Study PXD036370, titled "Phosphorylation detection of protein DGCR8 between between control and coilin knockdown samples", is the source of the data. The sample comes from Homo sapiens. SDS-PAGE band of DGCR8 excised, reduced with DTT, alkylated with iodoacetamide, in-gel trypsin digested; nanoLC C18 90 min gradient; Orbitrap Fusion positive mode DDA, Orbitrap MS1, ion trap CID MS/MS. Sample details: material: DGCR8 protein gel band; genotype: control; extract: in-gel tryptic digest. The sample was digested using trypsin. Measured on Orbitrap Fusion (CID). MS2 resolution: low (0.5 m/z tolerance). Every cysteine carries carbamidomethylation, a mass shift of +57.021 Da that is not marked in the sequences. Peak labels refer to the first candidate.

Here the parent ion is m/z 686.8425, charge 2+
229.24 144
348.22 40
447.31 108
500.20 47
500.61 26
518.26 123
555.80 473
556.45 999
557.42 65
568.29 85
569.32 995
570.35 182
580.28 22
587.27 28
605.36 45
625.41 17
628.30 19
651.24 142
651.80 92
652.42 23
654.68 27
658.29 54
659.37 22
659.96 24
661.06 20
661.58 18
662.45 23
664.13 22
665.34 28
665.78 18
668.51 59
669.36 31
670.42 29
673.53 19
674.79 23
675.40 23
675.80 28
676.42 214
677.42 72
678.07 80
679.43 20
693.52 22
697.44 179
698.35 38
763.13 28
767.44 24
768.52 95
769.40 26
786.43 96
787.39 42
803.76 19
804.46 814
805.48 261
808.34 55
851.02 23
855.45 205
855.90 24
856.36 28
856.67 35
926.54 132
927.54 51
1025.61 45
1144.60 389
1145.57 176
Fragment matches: 229.24 (y2), 569.32 (y6), 697.44 (y7), 768.52 (y8), 855.45 (y9), 926.54 (y10), 1025.61 (y11), 348.22 (b3), 447.31 (b4), 518.26 (b5), 605.36 (b6), 676.42 (b7), 804.46 (b8), 1144.60 (b12), 679.43 (y7-18), 587.27 (b6-18), 786.43 (b8-18), 678.07 (precursor-18^2+), 570.35 (y6 iso1), 677.42 (b7 iso1), 698.35 (y7 iso1), 769.40 (y8 iso1), 805.48 (b8 iso1), 927.54 (y10 iso1), 1145.57 (b12 iso1)
Candidates:
#1 M[+15.9949]SIVASAQPGGEPL	99%
PTMs: oxidation on M1
Formula: C58H97N15O21S
Mass error: +0.0 ppm
Intensity explained: 62%
Bond coverage: 7 of 13
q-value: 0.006
Protein: Microprocessor complex subunit DGCR8 (DGCR8, Q8WYQ5)
Location: 755-768
Neutral mass: 1371.670 Da
Order not fixed by the main ion series: M1-I3, P9-E12, P13-L14